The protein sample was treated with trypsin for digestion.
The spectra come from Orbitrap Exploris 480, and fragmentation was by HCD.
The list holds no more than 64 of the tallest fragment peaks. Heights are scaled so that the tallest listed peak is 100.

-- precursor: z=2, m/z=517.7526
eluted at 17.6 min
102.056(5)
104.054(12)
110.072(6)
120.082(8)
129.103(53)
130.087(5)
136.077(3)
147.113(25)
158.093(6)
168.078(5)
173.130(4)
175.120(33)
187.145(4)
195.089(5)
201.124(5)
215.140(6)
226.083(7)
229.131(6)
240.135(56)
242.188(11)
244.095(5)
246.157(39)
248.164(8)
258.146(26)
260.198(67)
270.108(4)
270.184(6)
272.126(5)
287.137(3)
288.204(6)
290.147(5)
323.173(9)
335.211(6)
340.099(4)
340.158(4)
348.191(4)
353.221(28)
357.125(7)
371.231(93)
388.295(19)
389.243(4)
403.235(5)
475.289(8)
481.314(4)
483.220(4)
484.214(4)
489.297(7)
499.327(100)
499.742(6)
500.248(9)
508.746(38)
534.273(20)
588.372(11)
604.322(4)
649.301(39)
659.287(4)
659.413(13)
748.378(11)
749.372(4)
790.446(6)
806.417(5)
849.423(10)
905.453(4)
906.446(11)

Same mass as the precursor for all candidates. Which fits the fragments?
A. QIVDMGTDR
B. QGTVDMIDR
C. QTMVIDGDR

B: QGTVDMIDR.

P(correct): 0.99
Annotated peaks: [(240.14, "int GTV-H2O"), (649.30, "y5"), (508.75, "prec-H2O++"), (175.12, "y1"), (258.15, "int GTV"), (534.27, "y4"), (104.05, "immonium M"), (748.38, "y6"), (906.45, "y8"), (849.42, "y7"), (158.09, "a2"), (403.24, "y3"), (168.08, "b2-H2O"), (290.15, "y2"), (483.22, "b5-H2O"), (484.21, "b5-NH3"), (270.11, "b3-NH3"), (287.14, "b3")]